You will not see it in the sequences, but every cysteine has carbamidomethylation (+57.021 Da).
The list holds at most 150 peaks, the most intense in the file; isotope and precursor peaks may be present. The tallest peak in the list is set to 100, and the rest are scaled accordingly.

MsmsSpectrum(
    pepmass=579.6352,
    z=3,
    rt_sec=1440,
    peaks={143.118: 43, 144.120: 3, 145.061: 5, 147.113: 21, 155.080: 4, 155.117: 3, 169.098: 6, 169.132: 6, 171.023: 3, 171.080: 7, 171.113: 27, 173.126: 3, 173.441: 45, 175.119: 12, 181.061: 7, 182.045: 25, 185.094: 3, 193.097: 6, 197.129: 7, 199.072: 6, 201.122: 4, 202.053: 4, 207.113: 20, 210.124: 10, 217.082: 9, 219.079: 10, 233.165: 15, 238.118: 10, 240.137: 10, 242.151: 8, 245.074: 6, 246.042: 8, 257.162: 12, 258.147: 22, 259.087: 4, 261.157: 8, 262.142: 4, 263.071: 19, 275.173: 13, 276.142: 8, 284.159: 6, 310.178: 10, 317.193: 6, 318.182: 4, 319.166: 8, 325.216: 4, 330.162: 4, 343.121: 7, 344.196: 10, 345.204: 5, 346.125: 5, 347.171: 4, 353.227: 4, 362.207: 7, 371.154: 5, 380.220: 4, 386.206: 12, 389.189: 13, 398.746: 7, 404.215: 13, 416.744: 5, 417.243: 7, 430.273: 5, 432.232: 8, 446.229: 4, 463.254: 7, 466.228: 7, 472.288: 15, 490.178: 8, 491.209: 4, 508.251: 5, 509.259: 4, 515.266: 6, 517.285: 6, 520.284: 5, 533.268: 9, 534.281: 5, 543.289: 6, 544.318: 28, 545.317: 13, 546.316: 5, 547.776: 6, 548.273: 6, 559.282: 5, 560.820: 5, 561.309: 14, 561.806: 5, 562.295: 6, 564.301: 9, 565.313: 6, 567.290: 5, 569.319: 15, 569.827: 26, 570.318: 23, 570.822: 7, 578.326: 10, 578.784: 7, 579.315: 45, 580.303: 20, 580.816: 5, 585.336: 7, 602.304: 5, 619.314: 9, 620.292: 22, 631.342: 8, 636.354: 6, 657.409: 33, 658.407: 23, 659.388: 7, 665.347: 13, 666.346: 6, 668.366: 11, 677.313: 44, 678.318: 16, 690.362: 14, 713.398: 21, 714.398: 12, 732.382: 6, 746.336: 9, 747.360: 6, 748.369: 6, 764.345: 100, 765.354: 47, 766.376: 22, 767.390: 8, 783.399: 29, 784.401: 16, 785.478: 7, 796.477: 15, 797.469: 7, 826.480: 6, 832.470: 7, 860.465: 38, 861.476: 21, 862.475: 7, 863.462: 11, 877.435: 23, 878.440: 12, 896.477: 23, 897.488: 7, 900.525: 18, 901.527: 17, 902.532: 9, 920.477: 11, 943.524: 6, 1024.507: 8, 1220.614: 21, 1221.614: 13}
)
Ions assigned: 147.113 y1 +K; 275.173 y2 +Q; 404.215 y3 +E; 533.268 y4 +E; 620.292 y5 +S; 677.313 y6 +G; 764.345 y7 +S; 877.435 y8 +I; 1024.507 y9 +F; 562.295 y10^2 +V; 1220.614 y11 +P; 171.113 b2 +GL; 242.151 b3 +A; 389.189 b4 +M(+15.99); 517.285 b5 +K; 713.398 b7 +PV; 860.465 b8 +F; 257.162 y2-H2O; 258.147 y2-NH3; 386.206 y3-H2O; 746.336 y7-H2O; 602.304 y11-NH3^2; 796.477 b8-CH4SO; 143.118 a2; 344.196 int. PVF; 346.125 int. SEE; 544.318 int. PVFIS; 144.120 a2 isotope; 545.317 int. PVFIS isotope; 546.316 int. PVFIS 2nd isotope; 678.318 y6 isotope; 714.398 b7 isotope; 765.354 y7 isotope; 861.476 b8 isotope; 862.475 b8 2nd isotope; 878.440 y8 isotope; 1221.614 y11 isotope
Likeliest peptide: GLAM(+15.99)KPVFISGSEEQK
Estimated confidence: 0.99
Precursor mass error: +1.3 ppm | Matched intensity: 40% | Cleavages seen: 14 of 15 | Neutral mass: 1735.884 Da | Residues whose order the peaks leave open: G1-L2

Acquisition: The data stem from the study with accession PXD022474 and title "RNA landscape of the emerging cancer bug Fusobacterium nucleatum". The analysed material came from Fusobacterium nucleatum subsp. nucleatum ATCC 23726. The enzyme used for digestion was trypsin. The instrument in this experiment was Orbitrap Fusion; ions were fragmented by HCD.